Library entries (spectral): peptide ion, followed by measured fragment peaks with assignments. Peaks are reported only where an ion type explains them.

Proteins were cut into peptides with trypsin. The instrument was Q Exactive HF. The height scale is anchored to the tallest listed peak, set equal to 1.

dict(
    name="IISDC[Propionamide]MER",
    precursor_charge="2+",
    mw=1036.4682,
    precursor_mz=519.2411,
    mass=[158.092, 175.118, 199.180, 227.175, 304.161, 377.109, 418.174, 435.200, 592.218, 609.246, 724.273, 793.294, 811.304, 906.379, 924.387],
    i=[0.01, 0.12, 0.56, 0.09, 0.01, 0.05, 0.03, 0.03, 0.03, 0.34, 0.09, 0.03, 1.00, 0.02, 0.16],
    assignment=["y1-NH3", "y1", "a2", "b2", "y2", "int. SDC[Propionamide]", "y3-NH3", "y3", "y4-NH3", "y4", "y5", "y6-H2O", "y6", "y7-H2O", "y7"]
)
Confidence: 0.90